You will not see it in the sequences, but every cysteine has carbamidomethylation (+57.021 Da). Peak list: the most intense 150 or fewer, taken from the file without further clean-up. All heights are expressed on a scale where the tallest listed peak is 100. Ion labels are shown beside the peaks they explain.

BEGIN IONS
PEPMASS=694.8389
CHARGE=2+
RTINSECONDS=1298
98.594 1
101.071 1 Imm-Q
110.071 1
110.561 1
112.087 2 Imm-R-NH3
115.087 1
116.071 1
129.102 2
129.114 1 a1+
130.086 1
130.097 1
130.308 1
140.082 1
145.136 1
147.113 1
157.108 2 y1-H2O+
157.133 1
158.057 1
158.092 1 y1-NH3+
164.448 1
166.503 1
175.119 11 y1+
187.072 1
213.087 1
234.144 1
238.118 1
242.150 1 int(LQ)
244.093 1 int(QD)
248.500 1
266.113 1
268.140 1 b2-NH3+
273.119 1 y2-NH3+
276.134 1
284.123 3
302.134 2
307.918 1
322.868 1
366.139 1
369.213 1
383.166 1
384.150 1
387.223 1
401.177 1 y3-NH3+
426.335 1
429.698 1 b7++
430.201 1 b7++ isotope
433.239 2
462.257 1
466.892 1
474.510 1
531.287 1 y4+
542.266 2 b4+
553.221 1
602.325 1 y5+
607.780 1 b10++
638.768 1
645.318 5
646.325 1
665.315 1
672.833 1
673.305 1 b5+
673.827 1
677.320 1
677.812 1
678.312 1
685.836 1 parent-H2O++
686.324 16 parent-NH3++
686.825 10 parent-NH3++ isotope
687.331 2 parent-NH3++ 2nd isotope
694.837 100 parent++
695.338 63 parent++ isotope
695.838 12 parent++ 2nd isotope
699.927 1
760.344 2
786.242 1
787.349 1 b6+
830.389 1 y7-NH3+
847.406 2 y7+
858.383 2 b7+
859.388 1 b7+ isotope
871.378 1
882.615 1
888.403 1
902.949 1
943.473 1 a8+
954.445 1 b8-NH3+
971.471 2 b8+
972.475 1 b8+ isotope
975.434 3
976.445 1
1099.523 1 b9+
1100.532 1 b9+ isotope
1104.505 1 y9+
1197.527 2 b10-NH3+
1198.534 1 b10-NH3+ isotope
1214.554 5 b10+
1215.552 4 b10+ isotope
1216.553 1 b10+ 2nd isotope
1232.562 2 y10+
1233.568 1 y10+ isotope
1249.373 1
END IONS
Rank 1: RQQEMNALQDR
Confidence: almost certain
Mods: none
Calculated monoisotopic mass: 1387.6626 Da
Mass error: +0.4 ppm
Matched intensity: 85%
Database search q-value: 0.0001
From protein: Ribosome binding protein 1a (RRBP1, A0A671YV38)
Taxon: Sparus aurata
Precursor neutral mass: 1387.663 Da
Residues whose order the peaks leave open: Q3-E4

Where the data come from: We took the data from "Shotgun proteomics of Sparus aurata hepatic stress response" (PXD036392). The sample originates from Sparus aurata. The sample: material: liver; trial: overcrowding; time: 54 days. Protease for the digest: trypsin. Acquisition instrument: Q Exactive.